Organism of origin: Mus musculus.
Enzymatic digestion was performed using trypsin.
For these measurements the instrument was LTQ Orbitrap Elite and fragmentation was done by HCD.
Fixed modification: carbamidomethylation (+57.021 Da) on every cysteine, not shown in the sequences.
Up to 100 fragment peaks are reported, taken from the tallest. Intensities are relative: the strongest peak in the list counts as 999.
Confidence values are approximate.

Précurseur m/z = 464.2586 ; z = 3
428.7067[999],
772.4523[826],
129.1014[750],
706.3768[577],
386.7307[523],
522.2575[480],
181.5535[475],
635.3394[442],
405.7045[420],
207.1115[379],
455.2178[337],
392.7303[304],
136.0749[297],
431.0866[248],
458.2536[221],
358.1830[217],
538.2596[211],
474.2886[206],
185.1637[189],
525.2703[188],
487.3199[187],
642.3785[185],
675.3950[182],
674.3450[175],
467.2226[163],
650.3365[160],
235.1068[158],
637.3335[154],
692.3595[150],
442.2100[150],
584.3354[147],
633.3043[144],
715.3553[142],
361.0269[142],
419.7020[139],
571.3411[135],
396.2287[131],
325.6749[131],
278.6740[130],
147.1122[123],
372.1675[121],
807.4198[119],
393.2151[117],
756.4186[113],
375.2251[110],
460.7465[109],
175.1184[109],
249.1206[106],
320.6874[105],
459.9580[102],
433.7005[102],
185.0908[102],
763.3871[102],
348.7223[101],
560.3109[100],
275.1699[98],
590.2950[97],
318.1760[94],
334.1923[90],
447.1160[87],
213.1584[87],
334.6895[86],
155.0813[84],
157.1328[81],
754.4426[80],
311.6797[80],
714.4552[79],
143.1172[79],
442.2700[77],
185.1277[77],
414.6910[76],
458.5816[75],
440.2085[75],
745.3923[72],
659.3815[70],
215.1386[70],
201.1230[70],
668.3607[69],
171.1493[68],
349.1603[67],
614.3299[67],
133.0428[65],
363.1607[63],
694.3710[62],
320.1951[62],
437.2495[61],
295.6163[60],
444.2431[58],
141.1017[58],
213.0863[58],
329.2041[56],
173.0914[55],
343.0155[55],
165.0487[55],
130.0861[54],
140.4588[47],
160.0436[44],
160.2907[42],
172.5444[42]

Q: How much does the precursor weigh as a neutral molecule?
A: 1389.754 Da = 3 × (m/z − 1.00728).

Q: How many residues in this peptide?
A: The peptide has 12 residues.

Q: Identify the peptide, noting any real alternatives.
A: VKENLTALEM(+15.99)VK
Confidence: 99%
Also possible: none

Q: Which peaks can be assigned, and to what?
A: 129.1014 (y1-H2O), 706.3768 (y6), 522.2575 (y4), 635.3394 (y5), 458.2536 (parent-H2O+++), 642.3785 (y6-CH4SO), 637.3335 (y11-H2O++), 584.3354 (b5), 571.3411 (y5-CH4SO), 147.1122 (y1), 807.4198 (y7), 393.2151 (y3), 756.4186 (b7), 318.1760 (y5++), 334.1923 (b6-H2O++), 458.5816 (parent-NH3+++), 668.3607 (b6-NH3), 130.0861 (y1-NH3)